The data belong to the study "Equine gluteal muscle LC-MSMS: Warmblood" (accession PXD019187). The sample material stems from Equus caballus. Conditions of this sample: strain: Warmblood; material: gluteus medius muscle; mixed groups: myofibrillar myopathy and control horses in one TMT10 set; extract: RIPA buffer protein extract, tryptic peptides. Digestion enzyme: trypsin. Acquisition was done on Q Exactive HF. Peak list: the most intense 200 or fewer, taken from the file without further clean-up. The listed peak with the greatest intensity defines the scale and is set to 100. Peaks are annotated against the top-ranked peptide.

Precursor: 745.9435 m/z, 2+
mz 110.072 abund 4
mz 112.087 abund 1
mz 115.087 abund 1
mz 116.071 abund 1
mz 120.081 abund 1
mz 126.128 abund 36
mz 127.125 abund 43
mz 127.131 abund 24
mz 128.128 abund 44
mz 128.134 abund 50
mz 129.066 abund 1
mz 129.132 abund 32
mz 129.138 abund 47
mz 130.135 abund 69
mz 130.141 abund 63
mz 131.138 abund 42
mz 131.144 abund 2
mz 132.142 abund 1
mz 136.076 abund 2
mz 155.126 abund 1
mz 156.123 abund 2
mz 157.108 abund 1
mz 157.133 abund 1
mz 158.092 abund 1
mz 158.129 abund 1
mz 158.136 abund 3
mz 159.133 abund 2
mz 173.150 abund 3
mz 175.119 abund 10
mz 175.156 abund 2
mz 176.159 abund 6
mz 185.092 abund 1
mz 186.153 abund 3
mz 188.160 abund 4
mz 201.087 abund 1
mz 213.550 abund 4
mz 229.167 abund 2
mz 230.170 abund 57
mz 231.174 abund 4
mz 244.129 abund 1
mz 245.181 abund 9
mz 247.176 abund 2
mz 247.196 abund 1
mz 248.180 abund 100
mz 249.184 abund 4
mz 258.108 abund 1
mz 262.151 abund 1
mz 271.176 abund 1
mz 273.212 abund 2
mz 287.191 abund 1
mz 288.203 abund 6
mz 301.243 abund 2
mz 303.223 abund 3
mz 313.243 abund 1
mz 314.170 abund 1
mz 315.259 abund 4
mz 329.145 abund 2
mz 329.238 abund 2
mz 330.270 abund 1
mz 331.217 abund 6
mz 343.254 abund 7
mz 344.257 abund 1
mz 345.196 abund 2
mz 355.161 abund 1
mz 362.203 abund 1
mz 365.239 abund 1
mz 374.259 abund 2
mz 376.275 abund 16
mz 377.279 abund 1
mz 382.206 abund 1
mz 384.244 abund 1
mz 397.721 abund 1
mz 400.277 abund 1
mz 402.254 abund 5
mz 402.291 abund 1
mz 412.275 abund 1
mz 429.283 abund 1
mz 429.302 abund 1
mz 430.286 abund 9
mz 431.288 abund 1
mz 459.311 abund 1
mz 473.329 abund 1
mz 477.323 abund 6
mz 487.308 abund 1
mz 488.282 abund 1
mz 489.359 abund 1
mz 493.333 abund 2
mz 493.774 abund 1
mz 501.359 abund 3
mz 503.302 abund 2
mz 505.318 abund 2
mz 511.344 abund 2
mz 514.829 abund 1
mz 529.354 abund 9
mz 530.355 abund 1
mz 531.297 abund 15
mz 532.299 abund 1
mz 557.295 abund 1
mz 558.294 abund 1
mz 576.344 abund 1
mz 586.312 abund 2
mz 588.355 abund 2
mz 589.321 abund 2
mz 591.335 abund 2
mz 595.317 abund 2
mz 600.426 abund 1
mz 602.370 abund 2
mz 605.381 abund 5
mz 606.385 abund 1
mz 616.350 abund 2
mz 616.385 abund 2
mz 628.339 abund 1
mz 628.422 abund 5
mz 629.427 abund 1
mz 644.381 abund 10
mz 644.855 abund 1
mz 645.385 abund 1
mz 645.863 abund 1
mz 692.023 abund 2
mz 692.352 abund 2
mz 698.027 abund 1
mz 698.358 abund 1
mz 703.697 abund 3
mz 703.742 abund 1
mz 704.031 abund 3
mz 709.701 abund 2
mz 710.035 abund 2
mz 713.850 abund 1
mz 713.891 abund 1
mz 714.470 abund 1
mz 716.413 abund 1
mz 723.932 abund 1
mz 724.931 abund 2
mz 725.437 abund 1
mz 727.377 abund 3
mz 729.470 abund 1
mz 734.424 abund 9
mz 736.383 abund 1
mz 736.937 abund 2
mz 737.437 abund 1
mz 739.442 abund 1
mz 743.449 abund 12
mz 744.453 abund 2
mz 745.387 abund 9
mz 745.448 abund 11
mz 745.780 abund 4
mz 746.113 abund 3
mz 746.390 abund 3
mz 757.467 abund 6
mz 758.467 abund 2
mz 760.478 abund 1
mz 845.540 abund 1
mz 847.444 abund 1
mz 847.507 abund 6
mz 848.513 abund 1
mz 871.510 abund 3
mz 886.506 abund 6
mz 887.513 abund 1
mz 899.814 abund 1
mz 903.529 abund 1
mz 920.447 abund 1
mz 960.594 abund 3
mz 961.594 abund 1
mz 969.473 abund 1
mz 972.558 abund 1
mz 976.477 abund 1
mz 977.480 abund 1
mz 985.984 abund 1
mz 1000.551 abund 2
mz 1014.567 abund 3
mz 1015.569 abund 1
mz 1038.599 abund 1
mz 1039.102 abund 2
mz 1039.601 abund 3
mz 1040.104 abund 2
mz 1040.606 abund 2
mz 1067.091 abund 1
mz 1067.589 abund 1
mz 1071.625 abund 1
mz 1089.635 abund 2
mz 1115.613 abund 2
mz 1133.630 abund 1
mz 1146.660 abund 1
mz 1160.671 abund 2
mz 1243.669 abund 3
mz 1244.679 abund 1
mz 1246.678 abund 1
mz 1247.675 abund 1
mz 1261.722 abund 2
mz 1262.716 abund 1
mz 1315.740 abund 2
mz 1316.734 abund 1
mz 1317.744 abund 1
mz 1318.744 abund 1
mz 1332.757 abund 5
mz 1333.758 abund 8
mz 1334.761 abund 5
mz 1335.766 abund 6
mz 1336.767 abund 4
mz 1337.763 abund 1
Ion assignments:
376.275	y1 +K[+229.1629]
477.323	y2 +T
605.381	y3 +Q
734.424	y4 +E
847.507	y5 +I
960.594	y6 +L
1089.635	y7 +E
1160.671	y8 +A
331.217	b1 +[+229.1629]-T
402.254	b2 +A
531.297	b3 +E
644.381	b4 +L
757.467	b5 +I
886.506	b6 +E
1014.567	b7 +Q
1115.613	b8 +T
459.311	y2-H2O
588.355	y3-NH3
716.413	y4-H2O
1071.625	y7-H2O
384.244	b2-H2O
303.223	a1
374.259	a2
503.302	a3
616.385	a4
729.470	a5
736.937	p-H2O 2+
314.170	int AEL
230.170	tag ion
126.128	reporter ion
127.125	reporter ion
127.131	reporter ion
128.128	reporter ion
128.134	reporter ion
129.132	reporter ion
129.138	reporter ion
130.135	reporter ion
130.141	reporter ion
131.138	reporter ion
131.144	reporter ion
132.142	reporter ion isotope
231.174	tag ion isotope
377.279	y1 isotope
532.299	b3 isotope
606.385	y3 isotope
645.385	b4 isotope
737.437	p-H2O 2+ isotope
758.467	b5 isotope
848.513	y5 isotope
887.513	b6 isotope
961.594	y6 isotope
1015.569	b7 isotope
Leading candidate: [+229.1629]-TAELIEQTK[+229.1629]
Match confidence: near certain
Monoisotopic mass: 1489.8758 Da; Mass error: -2.2 ppm; Intensity explained: 60%; Bonds covered: 8 of 8; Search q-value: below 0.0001; Measured neutral mass: 1489.872 Da; Order not shown by the fragments: none